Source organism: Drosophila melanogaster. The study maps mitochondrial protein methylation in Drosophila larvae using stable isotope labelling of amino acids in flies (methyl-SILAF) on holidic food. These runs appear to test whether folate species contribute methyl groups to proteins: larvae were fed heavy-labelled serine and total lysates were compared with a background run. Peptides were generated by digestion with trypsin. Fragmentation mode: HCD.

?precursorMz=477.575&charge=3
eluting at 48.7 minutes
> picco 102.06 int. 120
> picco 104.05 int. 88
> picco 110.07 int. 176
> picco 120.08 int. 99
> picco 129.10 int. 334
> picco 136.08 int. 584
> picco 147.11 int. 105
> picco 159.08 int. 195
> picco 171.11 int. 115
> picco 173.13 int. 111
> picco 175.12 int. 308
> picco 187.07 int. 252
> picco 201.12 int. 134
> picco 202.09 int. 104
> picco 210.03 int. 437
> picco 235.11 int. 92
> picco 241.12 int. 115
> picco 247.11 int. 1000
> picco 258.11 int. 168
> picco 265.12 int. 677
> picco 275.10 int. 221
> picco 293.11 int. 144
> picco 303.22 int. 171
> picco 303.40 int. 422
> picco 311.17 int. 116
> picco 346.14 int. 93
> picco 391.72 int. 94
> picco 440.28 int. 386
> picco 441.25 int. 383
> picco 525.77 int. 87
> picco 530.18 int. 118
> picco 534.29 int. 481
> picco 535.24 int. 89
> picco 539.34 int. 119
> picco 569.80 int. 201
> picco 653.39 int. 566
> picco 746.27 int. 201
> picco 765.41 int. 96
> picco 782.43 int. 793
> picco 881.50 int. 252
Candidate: EYAN(deam)AVENVHKR
Confidence: fairly confident, 95%
Runners-up: nothing close
Modifications: deamidation on N4
Intensity explained: 66%
Bond coverage: 9 of 11
Source protein: D.melanogaster coding region cloned by GAL4 enhancer trap line (Chchd3, Q24269)
Protein positions: 139-150
Marked peaks: 782.43 (y6), 265.12 (a2), 136.08 (Imm-Y), 653.39 (y5), 534.29 (y9^2), 440.28 (y3), 441.25 (y7^2), 175.12 (y1), 187.07 (internal AN(deam)), 881.50 (y7), 275.10 (b2-18), 569.80 (y10^2), 159.08 (internal AN(deam)-28), 110.07 (Imm-H), 303.22 (y2), 258.11 (internal AN(deam)A), 293.11 (b2), 102.06 (a1), 539.34 (y4), 171.11 (internal AV), 765.41 (y6-17), 391.72 (y6^2), 346.14 (b3-18), 235.11 (internal YA), 525.77 (y9-17^2)